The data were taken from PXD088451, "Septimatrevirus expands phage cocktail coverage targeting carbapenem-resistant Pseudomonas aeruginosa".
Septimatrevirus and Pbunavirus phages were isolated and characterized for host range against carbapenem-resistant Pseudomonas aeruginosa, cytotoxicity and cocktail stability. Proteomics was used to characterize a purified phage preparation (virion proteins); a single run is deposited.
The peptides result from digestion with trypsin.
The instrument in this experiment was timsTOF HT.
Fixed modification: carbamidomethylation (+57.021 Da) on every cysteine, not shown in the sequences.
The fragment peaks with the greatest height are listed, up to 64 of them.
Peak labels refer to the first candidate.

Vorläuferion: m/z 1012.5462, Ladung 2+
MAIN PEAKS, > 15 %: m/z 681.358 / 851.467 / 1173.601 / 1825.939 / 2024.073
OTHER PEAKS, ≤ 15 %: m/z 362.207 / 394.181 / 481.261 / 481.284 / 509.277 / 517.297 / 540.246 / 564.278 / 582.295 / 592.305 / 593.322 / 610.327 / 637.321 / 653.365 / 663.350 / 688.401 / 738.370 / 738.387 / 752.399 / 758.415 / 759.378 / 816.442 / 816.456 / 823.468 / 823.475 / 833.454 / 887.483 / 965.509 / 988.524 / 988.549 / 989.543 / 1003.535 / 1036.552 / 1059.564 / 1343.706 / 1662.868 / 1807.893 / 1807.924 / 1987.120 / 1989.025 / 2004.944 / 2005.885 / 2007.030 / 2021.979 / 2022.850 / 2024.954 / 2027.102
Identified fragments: 517.297 = y5; 816.442 = y8; 887.483 = y9; 988.524 = y10; 1059.564 = y11; 1173.601 = y12; 1343.706 = y14; 758.415 = y16 2+; 1662.868 = y17; 1825.939 = y18; 362.207 = b3; 509.277 = b4; 610.327 = b5; 681.358 = b6; 738.387 = b7; 851.467 = b8; 965.509 = b9; 1036.552 = b10; 1807.924 = y18-H2O; 592.305 = b5-H2O; 663.350 = b6-H2O; 833.454 = b8-H2O; 653.365 = a6; 823.468 = a8; 1003.535 = precursor-H2O 2+; 2024.073 = precursor
Sequences that fit:
* VVYFTAGINATAGELADIAK	0.99
Chemical formula: C92H146N22O29; Calculated monoisotopic mass: 2023.0626 Da; Intensity explained: 70%; Bonds covered: 12 of 19; Measured neutral mass: 2023.078 Da